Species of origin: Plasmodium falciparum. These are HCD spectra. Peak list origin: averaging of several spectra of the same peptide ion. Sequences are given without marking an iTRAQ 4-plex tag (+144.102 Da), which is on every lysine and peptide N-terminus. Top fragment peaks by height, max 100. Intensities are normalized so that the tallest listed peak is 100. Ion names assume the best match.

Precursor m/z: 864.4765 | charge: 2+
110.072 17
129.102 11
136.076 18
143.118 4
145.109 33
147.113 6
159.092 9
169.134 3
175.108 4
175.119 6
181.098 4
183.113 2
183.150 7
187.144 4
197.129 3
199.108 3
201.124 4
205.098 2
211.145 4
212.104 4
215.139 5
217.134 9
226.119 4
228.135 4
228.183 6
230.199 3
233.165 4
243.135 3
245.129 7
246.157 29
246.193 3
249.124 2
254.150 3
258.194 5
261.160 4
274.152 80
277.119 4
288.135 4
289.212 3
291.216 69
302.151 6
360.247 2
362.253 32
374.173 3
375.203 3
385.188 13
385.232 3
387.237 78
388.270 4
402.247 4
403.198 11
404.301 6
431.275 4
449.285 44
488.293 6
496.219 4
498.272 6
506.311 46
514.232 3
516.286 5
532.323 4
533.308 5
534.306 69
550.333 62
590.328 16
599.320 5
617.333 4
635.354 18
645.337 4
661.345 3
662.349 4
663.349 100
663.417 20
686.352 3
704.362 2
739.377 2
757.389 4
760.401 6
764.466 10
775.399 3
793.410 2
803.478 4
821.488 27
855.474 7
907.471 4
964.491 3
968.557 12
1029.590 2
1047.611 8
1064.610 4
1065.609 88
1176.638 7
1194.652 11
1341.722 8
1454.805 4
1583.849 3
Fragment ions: 291.216 = y1 +K, 362.253 = y2 +A, 449.285 = y3 +S, 550.333 = y4 +T, 663.417 = y5 +I, 764.466 = y6 +T, 821.488 = y7 +G, 968.557 = y8 +F, 1065.609 = y9 +P, 533.308 = y9^2+, 1194.652 = y10 +E, 1341.722 = y11 +F, 1454.805 = y12 +L, 274.152 = b1 +E, 387.237 = b2 +L, 534.306 = b3 +F, 663.349 = b4 +E, 760.401 = b5 +P, 907.471 = b6 +F, 964.491 = b7 +G, 431.275 = y3-18, 532.323 = y4-18, 803.478 = y7-18, 1176.638 = y10-18, 645.337 = b4-18, 246.157 = a1, 506.311 = a3, 635.354 = a4, 855.474 = p-18^2+, 187.144 = internal TI-28, 197.129 = internal TI-18, 205.098 = internal FG, 215.139 = internal TI, 217.134 = internal PF-28, 233.165 = internal LF-28, 245.129 = internal PF, 249.124 = internal FE-28, 261.160 = internal LF, 277.119 = internal FE, 302.151 = internal PFG, 374.173 = internal FEP, 403.198 = internal PFGT, 516.286 = internal PFGTI, 617.333 = internal PFGTIT, 145.109 = cleaved tag
Candidate sequences:
1. ELFEPFGTITSAK (high)
Monoisotopic mass: 1726.9385 Da | Bond coverage: 12 of 12